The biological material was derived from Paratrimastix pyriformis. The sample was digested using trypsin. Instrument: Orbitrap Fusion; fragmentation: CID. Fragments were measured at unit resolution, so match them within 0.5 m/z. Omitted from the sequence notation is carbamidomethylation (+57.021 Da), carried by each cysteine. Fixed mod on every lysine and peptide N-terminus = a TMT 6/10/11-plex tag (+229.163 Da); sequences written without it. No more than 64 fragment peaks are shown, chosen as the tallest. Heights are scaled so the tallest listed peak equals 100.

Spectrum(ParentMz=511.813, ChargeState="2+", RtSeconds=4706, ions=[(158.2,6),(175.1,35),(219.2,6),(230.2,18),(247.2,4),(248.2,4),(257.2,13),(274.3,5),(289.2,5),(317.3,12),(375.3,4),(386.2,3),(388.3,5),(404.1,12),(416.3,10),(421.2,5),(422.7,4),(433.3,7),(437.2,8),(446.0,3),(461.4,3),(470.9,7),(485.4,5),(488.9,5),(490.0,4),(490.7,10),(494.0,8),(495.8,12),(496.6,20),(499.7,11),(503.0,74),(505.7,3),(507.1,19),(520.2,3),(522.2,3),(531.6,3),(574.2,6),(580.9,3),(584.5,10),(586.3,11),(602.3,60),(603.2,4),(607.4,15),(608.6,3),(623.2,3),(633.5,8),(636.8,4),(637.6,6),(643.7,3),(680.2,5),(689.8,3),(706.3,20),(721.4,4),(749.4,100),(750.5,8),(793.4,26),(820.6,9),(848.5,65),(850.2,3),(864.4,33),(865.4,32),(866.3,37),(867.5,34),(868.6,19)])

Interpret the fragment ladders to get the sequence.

The neutral mass of the precursor (m/z 511.813, 2+) is 1021.611 Da.

The y ladder begins at 19.018 (water plus a proton) and is read from the C-terminus:
y1 175.1: +156.1 = R
y2 274.3: +99.2 = V
y3 421.2: +146.9 = F
y? 607.4: +186.2 = a gap that may be W, or A + D, or E + G, or S + V (this step gives no order)
y? 706.3: +98.9 = V
From the last y ion up to MH+: 316.3 = S with the terminal +229.16

From the N-terminus, the b series, with one proton (1.007) as its origin:
b1 317.3: +316.3 = S with the terminal +229.16
b2 416.3: +99.0 = V
b? 602.3: +186.0 = a gap that may be W, or A + D, or E + G, or S + V (this step gives no order)
b? 749.4: +147.1 = F
b? 848.5: +99.1 = V
Step from the final b ion to the whole peptide (MH+ - H2O): 156.1 = R

Result: SV{186.0}FVR, incomplete where a mass is shown.

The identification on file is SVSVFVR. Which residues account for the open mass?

186.0: SV, 186.100 by calculation
Calculated mass 1021.612 Da; observed 1021.611 Da.

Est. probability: 99%
Matched peaks:
y(1): 175.1
y(2): 274.3
y(3): 421.2
y(5): 607.4
y(6): 706.3
b(1): 317.3
b(2): 416.3
b(4): 602.3
b(5): 749.4
b(6): 848.5
y(2)-NH3: 257.2
y(3)-NH3: 404.1
b(3)-H2O: 485.4
a(1): 289.2
a(2): 388.3
precursor-H2O++: 503.0
b(4) M+1: 603.2
b(5) M+1: 750.5